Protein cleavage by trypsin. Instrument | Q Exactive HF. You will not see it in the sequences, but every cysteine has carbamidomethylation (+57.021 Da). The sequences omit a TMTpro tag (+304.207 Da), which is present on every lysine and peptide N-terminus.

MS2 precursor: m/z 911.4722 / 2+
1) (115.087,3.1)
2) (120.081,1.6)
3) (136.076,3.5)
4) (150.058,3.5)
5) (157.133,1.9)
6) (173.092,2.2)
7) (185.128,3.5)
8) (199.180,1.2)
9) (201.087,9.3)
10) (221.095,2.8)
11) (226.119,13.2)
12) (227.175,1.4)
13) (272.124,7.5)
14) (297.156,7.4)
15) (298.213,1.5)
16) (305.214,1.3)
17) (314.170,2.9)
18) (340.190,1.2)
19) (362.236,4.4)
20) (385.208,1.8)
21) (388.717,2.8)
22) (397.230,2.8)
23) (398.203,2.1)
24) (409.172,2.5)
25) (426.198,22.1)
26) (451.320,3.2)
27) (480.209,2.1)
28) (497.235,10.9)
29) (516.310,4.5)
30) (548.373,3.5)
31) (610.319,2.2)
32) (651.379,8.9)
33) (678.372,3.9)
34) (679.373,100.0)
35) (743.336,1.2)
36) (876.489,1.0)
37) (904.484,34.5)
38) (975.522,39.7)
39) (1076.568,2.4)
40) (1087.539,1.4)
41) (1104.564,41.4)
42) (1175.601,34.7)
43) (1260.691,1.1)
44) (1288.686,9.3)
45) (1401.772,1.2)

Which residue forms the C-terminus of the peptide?
Methionine, written M.

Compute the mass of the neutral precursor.
Subtract 1.00728 from the m/z and multiply the result by 2: 1820.930 Da.

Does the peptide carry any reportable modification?
No modification to report.

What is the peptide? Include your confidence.
1. GPGYPQAEALLAEAM - confident, 99%

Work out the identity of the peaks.
b4 (679.373); b8 (1104.564); b7 (975.522); b9 (1175.601); b6 (904.484); internal PQAE (426.198); internal PQ (226.119); internal PQAEA (497.235); internal AE (201.087); b10 (1288.686); a4 (651.379); internal AEA (272.124); internal PQA (297.156); b3 (516.310); b1 (362.236); y1 (150.058); internal AL (185.128); Imm-Y (136.076); internal EAL (314.170); y2 (221.095); a8 (1076.568); internal AE-CO (173.092); internal PQAEAL (610.319); internal AL-CO (157.133); internal AEAL (385.208); internal ALL (298.213); b8-NH3 (1087.539); internal LL (227.175); tag ion (305.214); internal LL-CO (199.180); b11 (1401.772); a10 (1260.691); a6 (876.489)

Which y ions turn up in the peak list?
y1 and y2.

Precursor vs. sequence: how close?
Theoretical m/z 911.4724; mass error -0.3 ppm.

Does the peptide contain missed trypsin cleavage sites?
Missed sites: 0.

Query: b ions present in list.
b1, b3, b4, b6, b7, b8, b9, b10 and b11.